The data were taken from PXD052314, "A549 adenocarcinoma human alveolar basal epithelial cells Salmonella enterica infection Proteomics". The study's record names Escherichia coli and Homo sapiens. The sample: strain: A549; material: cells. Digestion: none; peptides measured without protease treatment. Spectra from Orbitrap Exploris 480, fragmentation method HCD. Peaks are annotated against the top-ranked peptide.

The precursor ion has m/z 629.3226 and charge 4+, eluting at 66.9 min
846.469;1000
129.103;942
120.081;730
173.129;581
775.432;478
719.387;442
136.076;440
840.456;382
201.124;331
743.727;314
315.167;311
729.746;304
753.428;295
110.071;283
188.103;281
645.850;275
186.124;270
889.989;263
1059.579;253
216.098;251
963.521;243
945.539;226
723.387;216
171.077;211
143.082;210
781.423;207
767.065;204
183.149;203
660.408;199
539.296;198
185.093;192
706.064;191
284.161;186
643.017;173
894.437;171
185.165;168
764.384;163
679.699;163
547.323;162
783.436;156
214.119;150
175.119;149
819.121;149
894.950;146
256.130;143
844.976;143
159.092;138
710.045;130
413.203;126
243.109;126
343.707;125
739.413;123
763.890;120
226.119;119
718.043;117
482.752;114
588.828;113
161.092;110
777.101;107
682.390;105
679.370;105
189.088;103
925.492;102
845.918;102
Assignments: 175.119 (y1 +R); 343.707 (y6++); 482.752 (y8++ +YD); 539.296 (y9++ +L); 588.828 (y10++ +V); 645.850 (y11++ +N); 719.387 (y12++ +F); 783.436 (y13++ +K); 840.456 (y14++ +N); 889.989 (y15++ +V); 963.521 (y16++ +F); 723.387 (y18+++ +NQ); 767.065 (y19+++ +M); 216.098 (b2 +NT); 1059.579 (y9-H2O); 188.103 (a2); 120.081 (immonium F); 136.076 (immonium Y)
Assignment: NTMNQFVNKFNVLYDRQGIGR
Assignment confidence: almost certain, 99%
Precursor mass error: +0.6 ppm | Share of listed intensity explained: 32% | Cleavages seen: 13 of 20 | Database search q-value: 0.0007 | Organism: Homo sapiens | Measured neutral mass: 2513.261 Da | Order not fixed by the main ion series: N1-T2, N4-Q5, Y14-D15, R16-G20